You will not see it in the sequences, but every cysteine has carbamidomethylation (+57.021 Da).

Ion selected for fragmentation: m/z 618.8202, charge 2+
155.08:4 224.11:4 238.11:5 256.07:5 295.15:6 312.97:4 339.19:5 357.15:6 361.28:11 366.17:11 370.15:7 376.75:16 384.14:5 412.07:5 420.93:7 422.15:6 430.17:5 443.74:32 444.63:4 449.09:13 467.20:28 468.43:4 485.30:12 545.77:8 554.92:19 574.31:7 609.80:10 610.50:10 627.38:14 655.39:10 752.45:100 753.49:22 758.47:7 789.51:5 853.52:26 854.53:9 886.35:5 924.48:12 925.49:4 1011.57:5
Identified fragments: 295.15 b4-H2O; 366.17 b5-H2O; 376.75 y7²⁺; 384.14 b5; 430.17 y4; 467.20 b6-H2O; 485.30 b6; 545.77 y11-H2O²⁺; 554.92 y11²⁺; 574.31 y12-H2O²⁺; 609.80 precursor-H2O²⁺; 655.39 y6; 752.45 y7; 753.49 y7 iso1; 789.51 b9-H2O; 853.52 y8; 854.53 y8 iso1; 924.48 y9; 925.49 y9 iso1; 1011.57 y10
Best candidate: AGPSATPPQGTRP
Match probability: 99%
Lower-ranked matches: none in contention
Matched intensity: 67%; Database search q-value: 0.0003; Precursor neutral mass: 1235.626 Da

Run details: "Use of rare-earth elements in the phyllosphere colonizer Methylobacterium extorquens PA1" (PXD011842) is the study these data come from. Material from Methylorubrum extorquens PA1 was analysed. Conditions of this sample: strain: PA1; material: bacterial cells. Digestion was done with trypsin. Spectra were recorded on Orbitrap Fusion using HCD fragmentation. Fragment masses are of low resolution, good to about 0.5 m/z.